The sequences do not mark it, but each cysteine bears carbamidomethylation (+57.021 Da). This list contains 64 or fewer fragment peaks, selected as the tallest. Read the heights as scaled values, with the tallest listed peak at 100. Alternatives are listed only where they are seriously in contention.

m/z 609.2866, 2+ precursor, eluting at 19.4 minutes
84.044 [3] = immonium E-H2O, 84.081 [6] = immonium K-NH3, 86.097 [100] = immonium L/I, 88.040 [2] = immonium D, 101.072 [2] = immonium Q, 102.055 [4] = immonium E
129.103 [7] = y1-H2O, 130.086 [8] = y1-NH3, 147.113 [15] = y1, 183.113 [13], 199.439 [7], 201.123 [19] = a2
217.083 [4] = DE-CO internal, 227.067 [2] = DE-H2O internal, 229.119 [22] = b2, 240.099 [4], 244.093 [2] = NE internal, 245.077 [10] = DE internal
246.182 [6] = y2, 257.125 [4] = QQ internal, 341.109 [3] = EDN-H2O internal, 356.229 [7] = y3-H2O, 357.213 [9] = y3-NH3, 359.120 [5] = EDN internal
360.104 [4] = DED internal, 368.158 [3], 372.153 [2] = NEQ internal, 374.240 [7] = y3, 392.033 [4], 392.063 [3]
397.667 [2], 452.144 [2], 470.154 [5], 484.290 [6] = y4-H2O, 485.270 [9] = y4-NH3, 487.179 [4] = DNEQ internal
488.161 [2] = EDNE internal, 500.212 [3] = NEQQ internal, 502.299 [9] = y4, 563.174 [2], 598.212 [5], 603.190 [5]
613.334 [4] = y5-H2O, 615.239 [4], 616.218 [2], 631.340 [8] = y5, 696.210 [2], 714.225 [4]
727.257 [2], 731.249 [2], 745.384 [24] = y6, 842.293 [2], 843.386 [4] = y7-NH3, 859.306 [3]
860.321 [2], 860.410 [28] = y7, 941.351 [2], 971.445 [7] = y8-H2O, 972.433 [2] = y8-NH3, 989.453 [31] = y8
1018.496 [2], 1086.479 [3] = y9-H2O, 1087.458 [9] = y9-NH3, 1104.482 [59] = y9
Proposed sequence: IDEDNEQQVK
Confidence in the match: confident
PTMs: none
Chemical formula: C49H80N14O22
Mass error: +1.2 ppm
Backbone bonds with an ion: 9 of 9
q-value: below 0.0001
Observed mass: 1216.559 Da
Residues the ladder does not order: none

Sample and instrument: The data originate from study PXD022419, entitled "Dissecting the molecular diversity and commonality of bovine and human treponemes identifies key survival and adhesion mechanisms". Cell pellets lysed in SDS/DTT with heating and sonication, FASP digestion with trypsin, desalted; nanoLC on a 50 cm C18 column with a 90 min gradient; Q Exactive data-dependent top-10 HCD. Sample conditions: organism: Treponema phagedenis; material: cell pellet. Proteins were cut into peptides with trypsin. Acquisition was done on Q Exactive.